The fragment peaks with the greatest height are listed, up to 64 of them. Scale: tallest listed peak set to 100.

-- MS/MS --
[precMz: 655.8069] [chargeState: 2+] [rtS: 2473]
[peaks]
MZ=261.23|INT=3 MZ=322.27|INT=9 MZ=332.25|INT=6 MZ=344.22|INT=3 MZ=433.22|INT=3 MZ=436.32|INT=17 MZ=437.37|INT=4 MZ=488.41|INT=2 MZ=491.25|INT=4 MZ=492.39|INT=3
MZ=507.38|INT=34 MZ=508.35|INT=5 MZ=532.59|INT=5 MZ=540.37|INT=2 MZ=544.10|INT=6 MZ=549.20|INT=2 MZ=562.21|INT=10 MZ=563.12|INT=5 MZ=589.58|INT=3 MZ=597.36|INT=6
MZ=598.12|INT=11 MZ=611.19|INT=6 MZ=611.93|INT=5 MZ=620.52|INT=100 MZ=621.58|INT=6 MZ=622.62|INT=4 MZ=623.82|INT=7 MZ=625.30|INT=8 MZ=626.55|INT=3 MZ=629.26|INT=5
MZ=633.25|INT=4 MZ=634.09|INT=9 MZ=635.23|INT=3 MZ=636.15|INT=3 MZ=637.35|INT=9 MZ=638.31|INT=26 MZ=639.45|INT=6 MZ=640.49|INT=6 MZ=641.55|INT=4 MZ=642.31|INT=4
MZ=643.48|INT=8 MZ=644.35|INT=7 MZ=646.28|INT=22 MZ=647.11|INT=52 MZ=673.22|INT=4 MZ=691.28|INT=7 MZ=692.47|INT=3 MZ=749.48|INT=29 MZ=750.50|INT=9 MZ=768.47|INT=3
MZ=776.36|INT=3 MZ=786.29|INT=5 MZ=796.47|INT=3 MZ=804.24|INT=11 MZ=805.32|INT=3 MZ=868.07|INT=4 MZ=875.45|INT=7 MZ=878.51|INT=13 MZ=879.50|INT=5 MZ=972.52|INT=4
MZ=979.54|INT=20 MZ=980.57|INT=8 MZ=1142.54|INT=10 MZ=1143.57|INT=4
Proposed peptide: APM(diox)TEEIANFR
Confidence in the match: 0.90
PTMs: dioxidation on M3
Precursor mass error: +1.5 ppm
Intensity explained: 61%
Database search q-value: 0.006
Source protein: NAD(P) transhydrogenase, mitochondrial (CGI_10012611, K1QU53)
Organism: Magallana gigas
Residues the ladder does not order: A1-P2, F10-R11
Fragment annotation:
322.27	y2
332.25	b3
433.22	b4
436.32	y3
437.37	y3 iso1
507.38	y4
508.35	y4 iso1
562.21	b5
563.12	b5 iso1
620.52	y5 or y10^2+
647.11	precursor-H2O^2+
673.22	b6-H2O
691.28	b6
692.47	b6 iso1
749.48	y6
750.50	y6 iso1
875.45	b8
878.51	y7
879.50	y7 iso1
972.52	b9-NH3
979.54	y8
980.57	y8 iso1
1142.54	y9
1143.57	y9 iso1

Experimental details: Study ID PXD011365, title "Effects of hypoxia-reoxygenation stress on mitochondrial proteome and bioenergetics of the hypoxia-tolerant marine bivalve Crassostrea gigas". Sample from Magallana gigas. Sample conditions: material: gill mitochondria. The digestion used trypsin. Fragmentation technique: CID. Expect fragment mass errors of up to 0.5 m/z.